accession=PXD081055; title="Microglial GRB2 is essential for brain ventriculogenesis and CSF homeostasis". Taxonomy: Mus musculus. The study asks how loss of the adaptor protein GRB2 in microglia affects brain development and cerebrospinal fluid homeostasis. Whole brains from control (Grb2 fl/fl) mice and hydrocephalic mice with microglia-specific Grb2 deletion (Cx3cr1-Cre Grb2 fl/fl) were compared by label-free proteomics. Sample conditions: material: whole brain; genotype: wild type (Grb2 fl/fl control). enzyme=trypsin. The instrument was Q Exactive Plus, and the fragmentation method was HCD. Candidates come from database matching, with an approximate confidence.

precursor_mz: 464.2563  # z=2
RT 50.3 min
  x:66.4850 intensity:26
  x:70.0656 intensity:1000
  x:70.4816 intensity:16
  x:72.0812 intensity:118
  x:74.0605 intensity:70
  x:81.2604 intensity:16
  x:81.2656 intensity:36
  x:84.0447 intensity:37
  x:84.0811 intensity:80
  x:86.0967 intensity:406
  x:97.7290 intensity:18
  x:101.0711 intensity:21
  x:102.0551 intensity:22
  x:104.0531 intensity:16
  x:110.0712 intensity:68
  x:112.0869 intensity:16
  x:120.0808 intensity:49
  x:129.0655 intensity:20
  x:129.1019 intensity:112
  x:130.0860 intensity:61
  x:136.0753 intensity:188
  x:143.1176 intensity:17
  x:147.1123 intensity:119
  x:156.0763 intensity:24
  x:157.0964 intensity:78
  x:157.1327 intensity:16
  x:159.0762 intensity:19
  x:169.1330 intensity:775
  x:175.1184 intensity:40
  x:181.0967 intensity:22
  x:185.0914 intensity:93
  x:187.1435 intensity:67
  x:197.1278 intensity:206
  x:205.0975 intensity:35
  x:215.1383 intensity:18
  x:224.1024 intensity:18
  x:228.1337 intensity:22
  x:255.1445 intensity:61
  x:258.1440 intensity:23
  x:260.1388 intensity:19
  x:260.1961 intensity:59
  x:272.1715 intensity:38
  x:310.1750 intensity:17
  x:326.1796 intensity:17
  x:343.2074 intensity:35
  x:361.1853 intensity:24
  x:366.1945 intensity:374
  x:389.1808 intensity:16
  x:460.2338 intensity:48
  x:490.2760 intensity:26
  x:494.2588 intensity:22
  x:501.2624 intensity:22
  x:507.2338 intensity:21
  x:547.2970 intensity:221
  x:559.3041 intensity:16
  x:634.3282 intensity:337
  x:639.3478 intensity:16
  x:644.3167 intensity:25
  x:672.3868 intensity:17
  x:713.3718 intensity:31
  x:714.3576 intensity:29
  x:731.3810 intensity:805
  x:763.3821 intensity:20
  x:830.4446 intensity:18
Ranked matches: {"PVPSGFAPR": "99%"}
Calculated mass: 926.4974 Da | Error: +0.7 ppm | Protein: Protein tweety homolog 1 (Ttyh1, Q9D3A9) | Species: Mus musculus | Precursor neutral mass: 926.498 Da | Stretches of unproven order: none
Explained peaks:
  70.07 immonium P
  72.08 immonium V
  112.09 immonium R-NH3
  120.08 immonium F
  157.10 internal PS-CO
  169.13 a2
  175.12 y1
  185.09 internal PS
  197.13 b2
  205.10 internal GF
  255.14 y2-NH3
  272.17 y2
  326.18 y3-NH3
  343.21 y3
  366.19 y7 2+
  389.18 internal PSGF
  490.28 y4
  547.30 y5
  634.33 y6
  713.37 y7-H2O
  714.36 y7-NH3
  731.38 y7
  830.44 y8